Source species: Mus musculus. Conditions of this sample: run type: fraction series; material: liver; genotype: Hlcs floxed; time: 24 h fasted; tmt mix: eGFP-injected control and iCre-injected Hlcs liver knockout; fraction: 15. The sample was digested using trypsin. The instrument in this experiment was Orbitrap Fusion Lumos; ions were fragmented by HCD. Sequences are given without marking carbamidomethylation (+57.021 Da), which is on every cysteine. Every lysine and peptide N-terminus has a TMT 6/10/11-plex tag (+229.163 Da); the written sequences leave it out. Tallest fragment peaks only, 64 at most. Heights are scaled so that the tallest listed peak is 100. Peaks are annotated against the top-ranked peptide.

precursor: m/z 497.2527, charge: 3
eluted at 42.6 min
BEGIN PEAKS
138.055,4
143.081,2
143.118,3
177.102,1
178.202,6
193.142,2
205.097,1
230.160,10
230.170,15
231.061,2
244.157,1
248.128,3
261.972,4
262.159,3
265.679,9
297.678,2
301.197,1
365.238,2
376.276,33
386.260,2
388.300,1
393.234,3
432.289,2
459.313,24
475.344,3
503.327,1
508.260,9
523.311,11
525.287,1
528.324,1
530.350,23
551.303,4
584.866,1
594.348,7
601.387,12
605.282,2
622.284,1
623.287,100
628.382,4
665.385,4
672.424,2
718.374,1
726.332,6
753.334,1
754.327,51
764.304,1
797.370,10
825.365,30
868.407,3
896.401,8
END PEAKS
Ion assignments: 376.276 y1, 523.311 y2, 262.159 y2^2+, 594.348 y3, 297.678 y3^2+, 665.385 y4, 393.234 b1, 508.260 b2, 623.287 b3, 754.327 b4, 825.365 b5, 896.401 b6, 459.313 y2-CH4SO, 230.160 y2-CH4SO^2+, 530.350 y3-CH4SO, 265.679 y3-CH4SO^2+, 601.387 y4-CH4SO, 672.424 y5-CH4SO, 605.282 b3-H2O, 365.238 a1, 726.332 a4, 797.370 a5, 868.407 a6, 143.081 internal AA, 231.061 internal DD, 230.170 whole tag
Ranking:
#1 YDDMAAAM(ox)K | near certain, 99%
Precursor mass error: +0.3 ppm
Intensity explained: 88%
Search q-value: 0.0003
Precursor neutral mass: 1488.736 Da
Order taken from the database: none